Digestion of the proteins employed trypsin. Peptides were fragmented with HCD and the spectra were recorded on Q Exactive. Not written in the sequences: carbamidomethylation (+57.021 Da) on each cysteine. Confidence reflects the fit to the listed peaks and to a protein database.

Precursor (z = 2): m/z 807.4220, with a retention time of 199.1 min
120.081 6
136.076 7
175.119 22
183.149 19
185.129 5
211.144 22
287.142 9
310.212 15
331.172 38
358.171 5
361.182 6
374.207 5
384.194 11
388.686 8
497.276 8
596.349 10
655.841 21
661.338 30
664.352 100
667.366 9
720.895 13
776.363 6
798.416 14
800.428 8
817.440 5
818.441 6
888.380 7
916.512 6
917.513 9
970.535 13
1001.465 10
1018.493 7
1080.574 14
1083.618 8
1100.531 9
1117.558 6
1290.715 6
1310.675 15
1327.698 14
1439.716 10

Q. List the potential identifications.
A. {"[Acetyl]-MIPIVVEESGRGER": "99%"}

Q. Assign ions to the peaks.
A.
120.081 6 [?]
136.076 7 [?]
175.119 22 [y1]
183.149 19 [internal-IP-CO]
185.129 5 [?]
211.144 22 [internal-IP]
287.142 9 [b2]
310.212 15 [internal-PIV]
331.172 38 [?]
358.171 5 [?]
361.182 6 [y3]
374.207 5 [?]
384.194 11 [b3]
388.686 8 [?]
497.276 8 [b4]
596.349 10 [b5]
655.841 21 [b12^2+]
661.338 30 [y6]
664.352 100 [y12^2+]
667.366 9 [internal-PIVVEE]
720.895 13 [y13^2+]
776.363 6 [?]
798.416 14 [precursor-H2O^2+]
800.428 8 [?]
817.440 5 [?]
818.441 6 [?]
888.380 7 [?]
916.512 6 [?]
917.513 9 [?]
970.535 13 [?]
1001.465 10 [y9-NH3]
1018.493 7 [y9]
1080.574 14 [?]
1083.618 8 [?]
1100.531 9 [y10-NH3]
1117.558 6 [y10]
1290.715 6 [?]
1310.675 15 [b12]
1327.698 14 [y12]
1439.716 10 [b13]

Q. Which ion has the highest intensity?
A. m/z 664.352 is identified as y12^2+, representing the last 12 residues (PIVVEESGRGER), charge 2+.